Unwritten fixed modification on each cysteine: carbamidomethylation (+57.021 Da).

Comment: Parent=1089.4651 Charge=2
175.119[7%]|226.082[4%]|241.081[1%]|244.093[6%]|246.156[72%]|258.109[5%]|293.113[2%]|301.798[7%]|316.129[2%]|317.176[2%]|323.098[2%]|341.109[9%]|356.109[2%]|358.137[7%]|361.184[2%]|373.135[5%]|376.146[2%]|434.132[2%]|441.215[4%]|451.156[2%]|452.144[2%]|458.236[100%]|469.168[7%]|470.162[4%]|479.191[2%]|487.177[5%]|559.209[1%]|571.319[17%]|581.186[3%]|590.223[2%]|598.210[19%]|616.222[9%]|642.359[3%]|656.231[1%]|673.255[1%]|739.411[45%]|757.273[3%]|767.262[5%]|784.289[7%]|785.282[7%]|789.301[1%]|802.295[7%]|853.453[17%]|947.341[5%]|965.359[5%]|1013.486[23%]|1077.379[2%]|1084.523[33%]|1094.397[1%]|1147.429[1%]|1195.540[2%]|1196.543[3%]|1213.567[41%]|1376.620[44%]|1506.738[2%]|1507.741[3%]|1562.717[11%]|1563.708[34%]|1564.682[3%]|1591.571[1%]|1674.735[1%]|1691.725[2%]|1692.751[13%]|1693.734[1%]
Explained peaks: 175.119 -> y(1) +R, 246.156 -> y(2) +A, 361.184 -> y(3) +D, 458.236 -> y(4) +P, 571.319 -> y(5) +L, 642.359 -> y(6) +A, 739.411 -> y(7) +P, 853.453 -> y(8) +N, 1013.486 -> y(9) +C, 1084.523 -> y(10) +A, 1213.567 -> y(11) +E, 1376.620 -> y(12) +Y, 1562.717 -> y(13) +W, 244.093 -> b(2) +EN, 487.177 -> b(4) +DQ, 616.222 -> b(5) +E, 802.295 -> b(6) +W, 965.359 -> b(7) +Y, 1094.397 -> b(8) +E, 441.215 -> y(4)-NH3, 1195.540 -> y(11)-H2O, 1196.543 -> y(11)-NH3, 1674.735 -> y(14)-NH3, 226.082 -> b(2)-H2O, 341.109 -> b(3)-H2O, 469.168 -> b(4)-H2O, 598.210 -> b(5)-H2O, 784.289 -> b(6)-H2O, 785.282 -> b(6)-NH3, 1077.379 -> b(8)-NH3, 1147.429 -> b(9)-H2O, 258.109 -> int(QE), 293.113 -> int(YE), 316.129 -> int(EW), 358.137 -> int(NDQ), 373.135 -> int(DQE), 479.191 -> int(EWY)
Candidate: ENDQEWYEACNPALPDAR (secure)
Mods: only the fixed ones
Elemental formula: C92H132N26O34S
Share of listed intensity explained: 83%
Neutral mass: 2176.916 Da

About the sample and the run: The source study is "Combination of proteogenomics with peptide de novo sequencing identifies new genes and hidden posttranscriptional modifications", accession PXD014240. Derived from Sordaria macrospora. Conditions of this sample: strain: R19027 (wild type); genotype: wild type; genome: PRJNA391581; material: mycelium; time: 7 days; medium: BMM liquid medium; method: trypsin digestion, pH 8. The protein sample was treated with trypsin for digestion.